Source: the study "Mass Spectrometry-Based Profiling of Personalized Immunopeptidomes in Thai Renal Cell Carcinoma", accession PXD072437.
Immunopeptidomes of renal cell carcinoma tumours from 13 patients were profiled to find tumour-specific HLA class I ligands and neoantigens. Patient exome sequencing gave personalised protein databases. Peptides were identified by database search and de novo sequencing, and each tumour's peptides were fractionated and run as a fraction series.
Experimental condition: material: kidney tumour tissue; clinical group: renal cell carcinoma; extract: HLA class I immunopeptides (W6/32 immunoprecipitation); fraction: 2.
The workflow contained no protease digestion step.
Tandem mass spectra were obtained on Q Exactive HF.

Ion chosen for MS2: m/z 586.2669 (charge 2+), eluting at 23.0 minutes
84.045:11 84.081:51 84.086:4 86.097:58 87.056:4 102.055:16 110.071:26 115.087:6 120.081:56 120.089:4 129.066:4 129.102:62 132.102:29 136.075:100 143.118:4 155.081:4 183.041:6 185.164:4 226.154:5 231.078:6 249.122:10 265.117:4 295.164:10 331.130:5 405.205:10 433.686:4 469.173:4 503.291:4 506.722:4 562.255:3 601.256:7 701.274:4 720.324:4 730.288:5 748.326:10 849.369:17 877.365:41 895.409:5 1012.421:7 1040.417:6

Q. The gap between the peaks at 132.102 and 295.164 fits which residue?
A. The step is 163.062; tyrosine (Y) has residue mass 163.063 and matches it.

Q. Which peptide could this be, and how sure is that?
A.
1) FEERGEEYL (prob. 95%)

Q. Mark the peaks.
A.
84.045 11 immonium E-H2O
84.081 51 unassigned
84.086 4 unassigned
86.097 58 immonium L/I
87.056 4 unassigned
102.055 16 immonium E
110.071 26 unassigned
115.087 6 unassigned
120.081 56 immonium F
120.089 4 unassigned
129.066 4 unassigned
129.102 62 unassigned
132.102 29 y1+
136.075 100 immonium Y
143.118 4 unassigned
155.081 4 unassigned
183.041 6 unassigned
185.164 4 unassigned
226.154 5 unassigned
231.078 6 unassigned
249.122 10 a2+
265.117 4 unassigned
295.164 10 y2+
331.130 5 unassigned
405.205 10 unassigned
433.686 4 unassigned
469.173 4 unassigned
503.291 4 unassigned
506.722 4 unassigned
562.255 3 b4+
601.256 7 unassigned
701.274 4 unassigned
720.324 4 a6+
730.288 5 unassigned
748.326 10 b6+
849.369 17 a7+
877.365 41 b7+
895.409 5 y7+
1012.421 7 unassigned
1040.417 6 b8+

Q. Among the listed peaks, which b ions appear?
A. b4, b6, b7 and b8.

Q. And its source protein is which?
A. Protein PRRC2B (PRRC2B, Q5JSZ5), residues 797 to 805.